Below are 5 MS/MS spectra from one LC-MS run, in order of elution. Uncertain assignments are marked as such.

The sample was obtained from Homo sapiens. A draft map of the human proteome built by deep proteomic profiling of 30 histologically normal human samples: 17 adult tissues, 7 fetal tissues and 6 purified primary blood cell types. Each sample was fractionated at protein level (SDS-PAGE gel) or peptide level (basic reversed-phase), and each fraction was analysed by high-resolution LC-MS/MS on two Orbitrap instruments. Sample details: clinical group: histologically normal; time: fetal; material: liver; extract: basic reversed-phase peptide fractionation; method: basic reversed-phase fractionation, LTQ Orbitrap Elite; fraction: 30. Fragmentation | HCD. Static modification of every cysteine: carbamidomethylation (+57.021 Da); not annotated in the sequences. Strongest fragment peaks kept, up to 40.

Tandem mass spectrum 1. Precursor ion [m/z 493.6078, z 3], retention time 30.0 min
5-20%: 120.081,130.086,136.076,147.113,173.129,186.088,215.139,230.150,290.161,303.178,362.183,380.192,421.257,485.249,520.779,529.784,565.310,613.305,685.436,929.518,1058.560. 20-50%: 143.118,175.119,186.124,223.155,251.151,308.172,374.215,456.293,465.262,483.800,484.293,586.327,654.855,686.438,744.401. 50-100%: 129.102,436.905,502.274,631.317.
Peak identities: 175.119 (y(1) +R), 303.178 (y(2) +Q), 374.215 (y(3) +A), 502.274 (y(4) +Q), 631.317 (y(5) +E), 744.401 (y(6) +I), 929.518 (y(8) +GK), 465.262 (y(8)++), 1058.560 (y(9) +E), 529.784 (y(9)++), 586.327 (y(10)++ +L), 654.855 (y(11)++ +H), 436.905 (y(11)+++), 308.172 (b(3) +AVH), 421.257 (b(4) +L), 485.249 (y(4)-NH3), 613.305 (y(5)-H2O), 520.779 (y(9)-H2O++), 290.161 (b(3)-H2O), 143.118 (a(2)), 186.124 (int(GK)), 223.155 (int(HL-CO)), 251.151 (int(HL)), 362.183 (int(HLE-H2O)), 380.192 (int(HLE))
Matches: {"AVHLEGKIEQAQR": "99%"}
Elemental formula: C63H107N21O20
Error: +1.0 ppm
Share of listed intensity explained: 67%
Order not shown by the fragments: A1-V2, G6-K7

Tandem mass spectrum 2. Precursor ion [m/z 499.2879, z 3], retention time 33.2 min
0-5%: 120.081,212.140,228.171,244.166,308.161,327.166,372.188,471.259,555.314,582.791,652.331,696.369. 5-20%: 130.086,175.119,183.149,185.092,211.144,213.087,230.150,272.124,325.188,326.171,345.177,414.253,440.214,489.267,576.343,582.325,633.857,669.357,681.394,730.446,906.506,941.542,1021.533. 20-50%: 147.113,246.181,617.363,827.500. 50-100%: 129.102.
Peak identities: 147.113 (y(1) +K), 246.181 (y(2) +V), 489.267 (y(4) +QD), 617.363 (y(5) +K), 730.446 (y(6) +I), 827.500 (y(7) +P), 414.253 (y(7)++), 941.542 (y(8) +N), 576.343 (y(10)++ +PL), 633.857 (y(11)++ +D), 230.150 (b(2) +TK), 345.177 (b(3) +D), 555.314 (b(5) +PL), 669.357 (b(6) +N), 129.102 (y(1)-H2O), 130.086 (y(1)-NH3), 228.171 (y(2)-H2O), 471.259 (y(4)-H2O), 212.140 (b(2)-H2O), 327.166 (b(3)-H2O), 652.331 (b(6)-NH3), 183.149 (int(PL-CO)), 185.092 (int(DP-CO)), 211.144 (int(PL)), 213.087 (int(DP)), 325.188 (int(PLN)), 326.171 (int(DPL)), 372.188 (int(KQD)), 440.214 (int(DPLN)), 582.325 (int(PIKQD)), 681.394 (int(PIKQDV))
Matches: {"TKDPLNPIKQDVK": "99%"}
Elemental formula: C66H114N18O21
Error: +0.9 ppm
Share of listed intensity explained: 90%
Order not shown by the fragments: T1-K2, P4-L5, Q10-D11

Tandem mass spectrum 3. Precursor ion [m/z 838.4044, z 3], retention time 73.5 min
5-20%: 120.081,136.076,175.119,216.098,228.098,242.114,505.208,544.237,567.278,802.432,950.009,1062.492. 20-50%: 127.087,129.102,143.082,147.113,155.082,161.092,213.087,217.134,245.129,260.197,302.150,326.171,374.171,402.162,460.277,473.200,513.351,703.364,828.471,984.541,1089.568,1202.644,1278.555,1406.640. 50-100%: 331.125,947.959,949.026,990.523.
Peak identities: 147.113 (y(1) +K), 260.197 (y(2) +L), 460.277 (y(4) +AE), 703.364 (y(6) +QD), 802.432 (y(7) +V), 947.959 (y(16)++), 129.102 (y(1)-H2O), 228.098 (b(3)-H2O), 161.092 (a(2)), 242.114 (int(SGP)), 302.150 (int(GPF)), 326.171 (int(PDL)), 374.171 (int(PFE)), 120.081 (imm F), 136.076 (imm Y)
Matches: {"TSGPFEPDLYKSEMEVQDAELK": "90%"}
Elemental formula: C110H169N25O40S
Error: +9.3 ppm
Share of listed intensity explained: 36%
Order not shown by the fragments: T1-E6, P7-E15, Q17-D18, A19-E20

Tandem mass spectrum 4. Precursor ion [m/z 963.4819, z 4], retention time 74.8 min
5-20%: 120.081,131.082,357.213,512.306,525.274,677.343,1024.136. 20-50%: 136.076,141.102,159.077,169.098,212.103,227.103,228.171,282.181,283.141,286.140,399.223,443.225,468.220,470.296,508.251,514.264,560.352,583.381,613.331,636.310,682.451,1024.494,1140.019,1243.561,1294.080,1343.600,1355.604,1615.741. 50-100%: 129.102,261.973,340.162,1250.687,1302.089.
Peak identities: 560.352 (y(5)), 443.225 (b(5)), 514.264 (b(6) +A), 613.331 (b(7) +V), 129.102 (y(1)-H2O), 120.081 (imm F)
Matches: {"AAATQAVPAPNQQPEVFCNQIFINNEWHDAVSRK": "60%"}

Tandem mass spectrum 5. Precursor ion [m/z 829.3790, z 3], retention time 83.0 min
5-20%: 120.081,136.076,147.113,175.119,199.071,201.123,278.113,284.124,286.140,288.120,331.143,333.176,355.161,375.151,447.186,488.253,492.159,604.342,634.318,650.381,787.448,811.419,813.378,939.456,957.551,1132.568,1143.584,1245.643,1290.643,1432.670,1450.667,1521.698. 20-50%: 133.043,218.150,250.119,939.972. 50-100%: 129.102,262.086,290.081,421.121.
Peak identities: 218.150 (y(2) +KA), 650.381 (y(6)), 787.448 (y(7) +H), 957.551 (y(9) +GI), 290.081 (b(2) +CE), 421.121 (b(3) +M), 492.159 (b(4) +A), 201.123 (y(2)-NH3), 133.043 (a(1)), 262.086 (a(2)), 286.140 (int(GEV)), 288.120 (int(TGE)), 331.143 (int(VAC)), 375.151 (int(STGE)), 120.081 (imm F)
Matches: {"CEMASTGEVACFGEGIHTAFLKA": "90%"}
Elemental formula: C106H164N28O35S3
Error: +3.0 ppm
Share of listed intensity explained: 49%
Order not shown by the fragments: C1-E2, S5-E14, G15-I16, T18-L21, K22-A23